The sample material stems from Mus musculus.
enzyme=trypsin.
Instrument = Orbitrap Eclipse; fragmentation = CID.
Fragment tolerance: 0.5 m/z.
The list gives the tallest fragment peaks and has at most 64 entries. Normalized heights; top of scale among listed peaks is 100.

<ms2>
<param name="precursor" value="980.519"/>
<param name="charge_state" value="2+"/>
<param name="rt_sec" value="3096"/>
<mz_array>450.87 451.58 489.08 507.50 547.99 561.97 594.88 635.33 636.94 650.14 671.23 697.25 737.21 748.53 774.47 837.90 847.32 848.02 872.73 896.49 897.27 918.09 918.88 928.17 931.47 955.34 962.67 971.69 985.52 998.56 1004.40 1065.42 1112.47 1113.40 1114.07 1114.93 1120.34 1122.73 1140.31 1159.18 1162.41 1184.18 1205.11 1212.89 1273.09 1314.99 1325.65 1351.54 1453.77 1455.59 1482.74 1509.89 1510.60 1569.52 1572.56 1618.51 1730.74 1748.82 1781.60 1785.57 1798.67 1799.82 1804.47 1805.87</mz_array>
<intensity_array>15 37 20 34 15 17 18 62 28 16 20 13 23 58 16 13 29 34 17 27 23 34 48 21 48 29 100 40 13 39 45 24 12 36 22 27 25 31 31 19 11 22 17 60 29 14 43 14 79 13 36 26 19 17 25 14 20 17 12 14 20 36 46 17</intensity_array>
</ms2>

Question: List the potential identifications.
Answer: (+304.21)-SDGALVDCGTSAQK(+304.21)
Estimated confidence: 99%

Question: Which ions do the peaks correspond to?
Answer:
y1	451.58
y7	998.56
y8	1113.40
y9	1212.89
y10	1325.65
y12	1453.77
b2	507.50
b4	635.33
b5	748.53
b6	847.32
b7	962.67
b8	1065.42
b9	1122.73
b13	1509.89
p-H2O^2+	971.69

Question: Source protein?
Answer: Sepiapterin reductase (Spr, Q64105), residues 228 to 241.

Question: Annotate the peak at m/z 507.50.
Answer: m/z 507.50 is identified as b2, representing the first 2 residues (SD), charge 1+.

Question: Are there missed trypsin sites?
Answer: Zero.